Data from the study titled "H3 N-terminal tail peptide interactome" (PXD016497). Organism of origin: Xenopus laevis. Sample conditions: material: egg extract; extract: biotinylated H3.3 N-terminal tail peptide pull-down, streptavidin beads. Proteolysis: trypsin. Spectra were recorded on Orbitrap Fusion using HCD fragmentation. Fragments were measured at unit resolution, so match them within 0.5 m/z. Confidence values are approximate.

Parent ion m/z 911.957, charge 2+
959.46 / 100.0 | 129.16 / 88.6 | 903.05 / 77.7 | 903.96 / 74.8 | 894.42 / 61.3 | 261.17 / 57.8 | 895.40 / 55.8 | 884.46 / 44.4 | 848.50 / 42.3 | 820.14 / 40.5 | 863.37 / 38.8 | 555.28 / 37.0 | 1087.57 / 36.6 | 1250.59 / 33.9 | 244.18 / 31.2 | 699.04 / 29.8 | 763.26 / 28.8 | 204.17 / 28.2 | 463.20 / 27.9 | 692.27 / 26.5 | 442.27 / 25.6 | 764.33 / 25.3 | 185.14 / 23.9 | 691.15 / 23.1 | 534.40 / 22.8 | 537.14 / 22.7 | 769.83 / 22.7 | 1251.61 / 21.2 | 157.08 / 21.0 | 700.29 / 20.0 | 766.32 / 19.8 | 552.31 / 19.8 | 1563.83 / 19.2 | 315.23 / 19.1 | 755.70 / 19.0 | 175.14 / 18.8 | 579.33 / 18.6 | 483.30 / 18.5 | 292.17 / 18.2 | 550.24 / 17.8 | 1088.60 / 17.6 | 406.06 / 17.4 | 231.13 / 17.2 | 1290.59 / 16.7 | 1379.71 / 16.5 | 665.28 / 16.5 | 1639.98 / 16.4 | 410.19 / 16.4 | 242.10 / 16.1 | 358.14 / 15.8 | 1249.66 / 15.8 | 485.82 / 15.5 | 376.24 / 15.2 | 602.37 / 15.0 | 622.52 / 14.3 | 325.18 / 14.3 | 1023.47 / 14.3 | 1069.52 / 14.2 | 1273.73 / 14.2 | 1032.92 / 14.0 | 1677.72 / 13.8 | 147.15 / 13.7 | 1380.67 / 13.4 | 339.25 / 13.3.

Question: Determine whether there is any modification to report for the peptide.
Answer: No.

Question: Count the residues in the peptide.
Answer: Its length is 18 residues.

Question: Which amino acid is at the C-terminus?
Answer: Lysine, symbol K.

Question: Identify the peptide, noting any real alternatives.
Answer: ALTGTEYKPVAAASSDNK
Conf.: 0.90
Other possibilities: none

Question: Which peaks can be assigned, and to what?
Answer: 147.15 y1, 261.17 y2, 376.24 y3, 463.20 y4, 550.24 y5, 692.27 y7, 763.26 y8, 959.46 y10, 1087.57 y11, 1250.59 y12, 1379.71 y13, 769.83 y15^2, 820.14 y16^2, 185.14 b2, 1273.73 b13, 129.16 y1-18, 358.14 y3-18, 1069.52 y11-18, 325.18 b4-18, 555.28 b6-18, 157.08 a2, 315.23 a4, 903.05 precursor-18^2, 1088.60 y11 M+1, 1251.61 y12 M+1, 1380.67 y13 M+1

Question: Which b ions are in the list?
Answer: b2 and b13.

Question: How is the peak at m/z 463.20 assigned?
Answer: The m/z 463.20 peak is y4, meaning the last 4 residues (SDNK), charge 1+.